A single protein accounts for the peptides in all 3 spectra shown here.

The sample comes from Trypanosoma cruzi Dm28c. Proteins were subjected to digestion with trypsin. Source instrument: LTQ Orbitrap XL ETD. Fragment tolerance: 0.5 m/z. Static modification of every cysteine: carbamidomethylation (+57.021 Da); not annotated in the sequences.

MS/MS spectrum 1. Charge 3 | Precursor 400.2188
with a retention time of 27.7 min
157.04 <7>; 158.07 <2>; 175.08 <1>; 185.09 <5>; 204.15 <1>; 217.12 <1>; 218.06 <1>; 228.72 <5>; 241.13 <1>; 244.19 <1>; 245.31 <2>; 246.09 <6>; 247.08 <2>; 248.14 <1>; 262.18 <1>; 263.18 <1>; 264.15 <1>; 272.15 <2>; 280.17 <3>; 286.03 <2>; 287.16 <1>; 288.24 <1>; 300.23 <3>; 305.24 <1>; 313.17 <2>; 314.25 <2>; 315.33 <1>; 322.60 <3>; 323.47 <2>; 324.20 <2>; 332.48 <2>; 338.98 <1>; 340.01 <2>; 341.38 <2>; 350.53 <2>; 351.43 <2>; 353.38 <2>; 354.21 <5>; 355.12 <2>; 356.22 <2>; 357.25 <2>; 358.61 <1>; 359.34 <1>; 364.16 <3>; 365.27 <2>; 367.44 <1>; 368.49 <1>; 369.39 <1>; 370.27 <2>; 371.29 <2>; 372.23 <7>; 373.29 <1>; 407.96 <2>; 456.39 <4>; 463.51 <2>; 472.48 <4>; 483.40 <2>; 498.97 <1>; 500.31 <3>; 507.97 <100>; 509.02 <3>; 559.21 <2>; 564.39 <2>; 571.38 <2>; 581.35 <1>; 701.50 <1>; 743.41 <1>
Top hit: AIAEDKDPLAR (99%)
Marked peaks:
* 507.97 = y9^2
* 372.23 = b7^2
* 246.09 = y2
* 228.72 = y4^2
* 185.09 = b2
* 472.48 = y8^2
* 456.39 = y4
* 500.31 = b5
* 564.39 = y10^2
* 350.53 = y6^2

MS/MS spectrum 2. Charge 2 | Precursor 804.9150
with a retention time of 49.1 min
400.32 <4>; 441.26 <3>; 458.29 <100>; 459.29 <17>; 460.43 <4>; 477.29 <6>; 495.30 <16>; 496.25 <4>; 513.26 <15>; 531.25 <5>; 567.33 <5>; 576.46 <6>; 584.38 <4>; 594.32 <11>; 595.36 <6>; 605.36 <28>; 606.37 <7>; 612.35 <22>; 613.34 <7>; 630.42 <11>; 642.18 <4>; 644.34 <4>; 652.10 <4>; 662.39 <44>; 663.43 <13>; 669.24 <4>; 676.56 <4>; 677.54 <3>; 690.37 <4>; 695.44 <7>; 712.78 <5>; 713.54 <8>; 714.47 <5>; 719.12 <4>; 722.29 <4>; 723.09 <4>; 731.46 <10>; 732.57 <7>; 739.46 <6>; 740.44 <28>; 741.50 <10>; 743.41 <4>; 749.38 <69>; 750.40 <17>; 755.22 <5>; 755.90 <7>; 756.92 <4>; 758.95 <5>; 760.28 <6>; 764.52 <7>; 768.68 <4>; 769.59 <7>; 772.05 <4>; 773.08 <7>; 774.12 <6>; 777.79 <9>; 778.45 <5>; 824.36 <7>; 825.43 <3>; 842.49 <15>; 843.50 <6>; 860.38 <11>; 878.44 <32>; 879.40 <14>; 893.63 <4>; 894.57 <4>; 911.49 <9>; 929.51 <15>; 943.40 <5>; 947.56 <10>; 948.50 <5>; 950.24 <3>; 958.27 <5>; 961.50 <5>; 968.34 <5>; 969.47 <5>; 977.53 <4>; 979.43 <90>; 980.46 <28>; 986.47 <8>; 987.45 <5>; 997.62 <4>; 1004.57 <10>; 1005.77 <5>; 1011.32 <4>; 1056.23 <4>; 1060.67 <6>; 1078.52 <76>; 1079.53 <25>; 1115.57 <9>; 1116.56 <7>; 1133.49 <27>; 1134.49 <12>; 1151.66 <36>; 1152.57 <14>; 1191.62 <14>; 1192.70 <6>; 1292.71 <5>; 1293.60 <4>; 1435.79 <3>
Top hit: AGTSTIVTESGFPSVR (99%)
Marked peaks:
* 458.29 = y4
* 979.43 = y9
* 1078.52 = y10
* 749.38 = y7
* 662.39 = y6
* 1151.66 = b12
* 878.44 = y8
* 980.46 = y9+i
* 605.36 = y5
* 1133.49 = b12-H2O
* 1079.53 = y10+i
* 612.35 = b7-H2O
* 459.29 = y4+i
* 750.40 = y7+i
* 842.49 = b9-H2O
* 513.26 = b6-H2O
* 929.51 = b10-H2O
* 879.40 = y8+i
* 1191.62 = y11
* 1152.57 = b12+i
* 663.43 = y6+i
* 1134.49 = b12-H2O+i
* 860.38 = b9
* 630.42 = b7
* 731.46 = b8
* 947.56 = b10
* 1004.57 = b11
* 986.47 = b11-H2O
* 606.37 = y5+i
* 843.50 = b9-H2O+i
* 1192.70 = y11+i
* 948.50 = b10+i
* 987.45 = b11-H2O+i
* 531.25 = b6
* 961.50 = y9-H2O
* 1292.71 = y12
* 644.34 = y6-H2O
* 690.37 = y13^2
* 1293.60 = y12+i
* 441.26 = y4-NH3

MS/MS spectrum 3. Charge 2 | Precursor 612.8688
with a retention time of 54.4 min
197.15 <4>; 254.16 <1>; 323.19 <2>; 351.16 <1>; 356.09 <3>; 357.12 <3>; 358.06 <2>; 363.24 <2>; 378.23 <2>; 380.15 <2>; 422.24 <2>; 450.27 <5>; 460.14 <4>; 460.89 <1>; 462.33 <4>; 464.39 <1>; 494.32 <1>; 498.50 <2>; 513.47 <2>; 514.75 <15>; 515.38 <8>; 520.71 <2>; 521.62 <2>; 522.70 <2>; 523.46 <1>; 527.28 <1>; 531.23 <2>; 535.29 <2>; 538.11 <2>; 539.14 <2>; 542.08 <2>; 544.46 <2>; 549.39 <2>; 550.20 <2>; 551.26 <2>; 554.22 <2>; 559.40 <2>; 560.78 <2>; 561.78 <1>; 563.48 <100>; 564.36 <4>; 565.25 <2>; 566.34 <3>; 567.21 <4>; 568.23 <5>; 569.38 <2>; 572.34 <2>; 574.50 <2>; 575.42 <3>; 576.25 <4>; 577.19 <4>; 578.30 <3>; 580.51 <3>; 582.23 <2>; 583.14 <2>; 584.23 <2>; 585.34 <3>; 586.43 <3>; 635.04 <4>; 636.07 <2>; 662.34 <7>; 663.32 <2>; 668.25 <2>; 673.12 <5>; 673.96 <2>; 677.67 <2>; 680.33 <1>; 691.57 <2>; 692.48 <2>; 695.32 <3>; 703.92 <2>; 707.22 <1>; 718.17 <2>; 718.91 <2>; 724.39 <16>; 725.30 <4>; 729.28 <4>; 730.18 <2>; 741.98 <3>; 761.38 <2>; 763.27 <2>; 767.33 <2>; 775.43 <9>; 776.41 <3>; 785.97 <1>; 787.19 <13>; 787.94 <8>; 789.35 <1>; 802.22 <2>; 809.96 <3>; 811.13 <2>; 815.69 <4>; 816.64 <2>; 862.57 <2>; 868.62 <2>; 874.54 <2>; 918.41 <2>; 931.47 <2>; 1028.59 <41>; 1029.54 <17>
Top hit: VPPGVISLVTSR (98%)
Marked peaks:
* 563.48 = y11^2 or b6
* 1028.59 = y10
* 1029.54 = y10+i
* 514.75 = y10^2
* 775.43 = y7
* 662.34 = y6
* 450.27 = b5
* 197.15 = b2
* 462.33 = y4
* 575.42 = y5
* 776.41 = y7+i
* 862.57 = b9
* 363.24 = y3
* 422.24 = a5
* 323.19 = a4
* 663.32 = y6+i

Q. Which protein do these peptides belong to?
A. Delta-1-pyrroline-5-carboxylate synthase (TCDM_02659, V5B5L8).

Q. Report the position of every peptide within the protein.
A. AGTSTIVTESGFPSVR (32-47), AIAEDKDPLAR (393-403), VPPGVISLVTSR (482-493).

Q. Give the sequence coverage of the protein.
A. Coverage 5% (39/752 residues).